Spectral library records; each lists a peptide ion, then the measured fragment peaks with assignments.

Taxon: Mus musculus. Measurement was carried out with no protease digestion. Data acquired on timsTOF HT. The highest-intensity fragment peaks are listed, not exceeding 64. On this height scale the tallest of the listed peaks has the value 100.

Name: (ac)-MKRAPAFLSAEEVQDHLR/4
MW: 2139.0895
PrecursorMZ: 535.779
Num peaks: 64
244.089 9
268.176 9
286.673 9
329.216 8
330.129 8 internal AEE
335.192 8
335.698 9
346.676 8
349.195 8 b6 2+
375.200 12 y6-H2O 2+
384.215 10 y6 2+
386.217 7
386.727 10
408.733 54
409.229 23
417.167 11
419.220 8
425.262 26 y3
458.249 7 b3
465.268 11
465.772 38
466.783 8
469.234 8
479.270 16 b8 2+
499.784 8
501.650 7
512.311 9
513.258 12 y8 2+
522.016 9
522.482 9
522.786 21 b9 2+
524.335 8
531.312 11
531.826 10
539.515 9
540.292 50 y4
542.293 8
548.769 10 y9 2+
548.779 7
549.289 9 b10-H2O 2+
549.799 8 b10-NH3 2+
575.609 8
583.282 15 y10-H2O 2+
592.289 22 y10 2+
616.355 17
621.331 8
622.829 30 b11 2+
644.420 9
645.273 8
650.351 7
668.348 100 y5
669.383 9 a6
670.395 12
680.356 10 b6-NH3
687.349 15 b12 2+
697.378 15 b6
698.391 10
767.411 23 y6
767.429 11
817.443 9
844.454 46 b7
845.469 11
846.455 14
896.456 28 y7
Estimated confidence: confident